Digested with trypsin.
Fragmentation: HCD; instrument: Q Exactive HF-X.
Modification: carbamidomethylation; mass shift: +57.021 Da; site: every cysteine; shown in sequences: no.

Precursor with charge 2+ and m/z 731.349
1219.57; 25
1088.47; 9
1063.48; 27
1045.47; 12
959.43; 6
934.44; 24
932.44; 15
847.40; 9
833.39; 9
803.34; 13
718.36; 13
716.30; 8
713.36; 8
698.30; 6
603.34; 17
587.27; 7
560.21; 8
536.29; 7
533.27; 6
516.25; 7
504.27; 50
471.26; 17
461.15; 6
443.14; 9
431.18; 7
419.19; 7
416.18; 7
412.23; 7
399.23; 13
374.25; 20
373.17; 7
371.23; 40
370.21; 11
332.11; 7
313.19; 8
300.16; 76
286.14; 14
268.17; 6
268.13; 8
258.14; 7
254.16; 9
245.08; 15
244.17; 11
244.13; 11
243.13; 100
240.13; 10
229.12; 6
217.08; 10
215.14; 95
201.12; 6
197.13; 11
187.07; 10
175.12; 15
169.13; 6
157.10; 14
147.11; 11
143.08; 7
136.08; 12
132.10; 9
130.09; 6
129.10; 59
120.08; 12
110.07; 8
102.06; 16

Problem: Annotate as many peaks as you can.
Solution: 132.10 = y1, 504.27 = y4, 603.34 = y5, 718.36 = y6, 847.40 = y7, 934.44 = y8, 1063.48 = y9, 1219.57 = y11, 243.13 = b2, 300.16 = b3, 399.23 = b4, 1045.47 = y9-H2O, 215.14 = a2, 371.23 = a4, 129.10 = int(GV-CO), 157.10 = int(GV), 187.07 = int(EG), 201.12 = int(VE-CO), 217.08 = int(ES), 229.12 = int(VE), 245.08 = int(ED), 268.13 = int(EGV-H2O), 286.14 = int(EGV), 332.11 = int(SED), 373.17 = int(KDE), 431.18 = int(SEDV), 461.15 = int(ESED), 102.06 = imm E

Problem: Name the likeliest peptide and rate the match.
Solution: LEGVESEDVKDEL, probability 99%

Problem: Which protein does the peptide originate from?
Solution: Protein disulfide-isomerase (Pdi3, D7FM90), residues 482 to 494.

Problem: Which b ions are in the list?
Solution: b2, b3 and b4.

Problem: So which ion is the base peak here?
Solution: The ion b2 gives the peak at m/z 243.13; it corresponds to the first 2 residues (LE), charge 1+.